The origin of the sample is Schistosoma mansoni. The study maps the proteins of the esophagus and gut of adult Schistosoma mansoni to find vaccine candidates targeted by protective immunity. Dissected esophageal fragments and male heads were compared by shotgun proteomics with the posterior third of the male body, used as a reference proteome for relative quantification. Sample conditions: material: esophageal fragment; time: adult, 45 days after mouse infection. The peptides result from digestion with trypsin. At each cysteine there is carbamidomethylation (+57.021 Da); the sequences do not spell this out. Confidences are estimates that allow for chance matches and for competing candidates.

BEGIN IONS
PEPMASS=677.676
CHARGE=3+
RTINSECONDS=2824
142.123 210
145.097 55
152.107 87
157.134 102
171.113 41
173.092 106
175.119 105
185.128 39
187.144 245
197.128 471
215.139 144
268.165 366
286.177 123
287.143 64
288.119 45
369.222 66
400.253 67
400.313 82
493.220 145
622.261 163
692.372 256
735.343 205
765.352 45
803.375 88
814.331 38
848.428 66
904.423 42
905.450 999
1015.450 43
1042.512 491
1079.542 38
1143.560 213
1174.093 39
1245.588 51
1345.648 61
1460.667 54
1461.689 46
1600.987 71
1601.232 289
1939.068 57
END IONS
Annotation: 905.450 (y8), 1042.512 (y9), 197.128 (b2-H2O), 268.165 (b3-H2O), 187.144 (a2), 1143.560 (y10), 735.343 (y6), 622.261 (y5), 493.220 (y4), 215.139 (b2), 286.177 (b3), 173.092 (internal TA), 175.119 (y1), 157.134 (internal AL-CO), 848.428 (y7), 1345.648 (y12), 145.097 (internal TA-CO), 1460.667 (y13), 288.119 (internal TAD), 171.113 (internal GL), 185.128 (internal AL)
Candidate: LTALTADTTTHGLLEACSR
Conf.: 99%
Competing matches: none in contention
PTMs: only the fixed ones
Elemental formula: C84H143N25O31S
Calculated mass: 2030.0103 Da
Matched intensity: 72%
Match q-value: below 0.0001
Protein: Putative dynactin subunit (A0A3Q0KGS9)
Residues: 240-258
Species: Schistosoma mansoni
Observed mass: 2030.006 Da